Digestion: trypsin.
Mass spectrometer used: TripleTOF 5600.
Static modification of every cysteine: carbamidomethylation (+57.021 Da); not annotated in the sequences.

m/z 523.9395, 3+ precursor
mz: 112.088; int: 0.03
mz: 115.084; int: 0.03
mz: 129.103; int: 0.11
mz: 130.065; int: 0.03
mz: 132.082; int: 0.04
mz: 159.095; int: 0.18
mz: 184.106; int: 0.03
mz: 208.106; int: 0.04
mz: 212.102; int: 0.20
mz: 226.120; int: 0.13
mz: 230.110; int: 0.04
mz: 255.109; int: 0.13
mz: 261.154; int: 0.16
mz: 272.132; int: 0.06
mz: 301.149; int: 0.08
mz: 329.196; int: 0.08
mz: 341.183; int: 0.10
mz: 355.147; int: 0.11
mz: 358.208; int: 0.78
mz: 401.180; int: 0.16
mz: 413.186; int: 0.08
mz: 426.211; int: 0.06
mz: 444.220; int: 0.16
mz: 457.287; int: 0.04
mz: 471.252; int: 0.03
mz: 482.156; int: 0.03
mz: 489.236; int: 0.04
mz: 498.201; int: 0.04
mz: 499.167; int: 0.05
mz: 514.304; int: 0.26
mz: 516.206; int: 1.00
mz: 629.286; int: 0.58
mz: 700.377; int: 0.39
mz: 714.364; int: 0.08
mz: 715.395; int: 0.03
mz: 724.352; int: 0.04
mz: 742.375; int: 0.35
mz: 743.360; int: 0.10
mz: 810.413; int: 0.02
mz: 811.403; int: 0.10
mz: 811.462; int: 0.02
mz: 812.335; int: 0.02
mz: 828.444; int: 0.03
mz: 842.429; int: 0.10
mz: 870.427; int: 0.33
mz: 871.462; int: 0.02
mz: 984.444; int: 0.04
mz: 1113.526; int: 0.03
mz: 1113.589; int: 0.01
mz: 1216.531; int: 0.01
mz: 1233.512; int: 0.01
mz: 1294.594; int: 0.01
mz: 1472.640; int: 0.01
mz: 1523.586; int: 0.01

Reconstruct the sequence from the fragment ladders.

Precursor m/z 523.9395 at 3+ works out to 1568.797 Da neutral mass.

y series, read from the C-terminus, starting from water plus a proton (19.018):
y2 261.154: +242.136 = a gap that fits E + L/I, or K + N (order open)
y3 358.208: +97.054 = P
y? 514.304: +156.096 = a gap that fits R, or G + V (order open)
y? 700.377: +186.073 = W
y? 828.444: +128.067 = Q
MH+ - last y ion: 741.36 = an open gap

b series, read from the N-terminus, beginning at a proton (1.007):
b2 272.132: +271.125 = a gap that fits D + R (order open)
b3 401.180: +129.048 = E
b4 516.206: +115.026 = D
b5 629.286: +113.080 = L/I
b6 742.375: +113.089 = L/I
b7 870.427: +128.052 = Q
b9 1113.526: +243.099 = a gap that fits D + Q, or E + N, or G + W (order open)

From b 1113.526, y 514.304 and the neutral mass: 57.02 = G
From b 1113.526, y 358.208 and the neutral mass: 99.08 = V

These singly charged ions give only part of the sequence: [gap 271.125]EDLLQWGVP[gap 242.136]. Each L may be isoleucine.

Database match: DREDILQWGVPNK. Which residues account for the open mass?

271.125: DR, 271.128 by calculation
242.136: NK, 242.138 by calculation
The whole peptide comes to 1568.795 Da, against 1568.797 measured.

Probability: 0.99
Interpreted peaks:
* 112.088 = immonium R-NH3
* 129.103 = y1-H2O
* 184.106 = PN-CO internal
* 212.102 = PN internal
* 255.109 = b2-NH3
* 261.154 = y2
* 272.132 = b2
* 341.183 = y3-NH3
* 358.208 = y3
* 401.180 = b3
* 498.201 = b4-H2O
* 514.304 = y5
* 516.206 = b4
* 629.286 = b5
* 700.377 = y6
* 724.352 = b6-H2O
* 742.375 = b6
* 811.403 = y7-NH3
* 828.444 = y7
* 870.427 = b7
* 1113.526 = b9